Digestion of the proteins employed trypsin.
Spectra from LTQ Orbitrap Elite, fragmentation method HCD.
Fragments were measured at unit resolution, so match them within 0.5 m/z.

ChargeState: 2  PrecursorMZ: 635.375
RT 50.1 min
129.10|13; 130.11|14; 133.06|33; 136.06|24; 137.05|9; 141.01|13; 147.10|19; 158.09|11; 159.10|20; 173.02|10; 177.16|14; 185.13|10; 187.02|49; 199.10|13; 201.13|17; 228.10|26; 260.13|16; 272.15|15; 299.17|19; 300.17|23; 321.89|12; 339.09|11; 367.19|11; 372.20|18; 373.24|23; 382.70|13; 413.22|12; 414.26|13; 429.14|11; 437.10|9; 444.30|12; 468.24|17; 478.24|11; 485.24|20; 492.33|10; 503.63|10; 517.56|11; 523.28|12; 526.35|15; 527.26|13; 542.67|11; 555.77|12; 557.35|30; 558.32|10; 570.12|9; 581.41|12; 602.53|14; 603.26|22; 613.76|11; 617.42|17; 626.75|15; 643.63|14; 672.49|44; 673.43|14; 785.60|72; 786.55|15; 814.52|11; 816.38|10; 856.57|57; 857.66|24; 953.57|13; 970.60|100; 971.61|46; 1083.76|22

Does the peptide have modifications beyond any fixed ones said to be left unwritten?
No.

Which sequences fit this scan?
  GEINALDLALLK (very strong)

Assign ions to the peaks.
147.10 (y1), 260.13 (y2), 373.24 (y3), 444.30 (y4), 557.35 (y5), 672.49 (y6), 785.60 (y7), 856.57 (y8), 970.60 (y9), 1083.76 (y10), 187.02 (b2), 300.17 (b3), 414.26 (b4), 485.24 (b5), 129.10 (y1-18), 130.11 (y1-17), 953.57 (y9-17), 468.24 (b5-17), 159.10 (a2), 272.15 (a3), 558.32 (y5 13C), 673.43 (y6 13C), 786.55 (y7 13C), 857.66 (y8 13C), 971.61 (y9 13C)

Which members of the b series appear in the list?
b2, b3, b4 and b5.

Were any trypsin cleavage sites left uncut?
Missed sites: 0.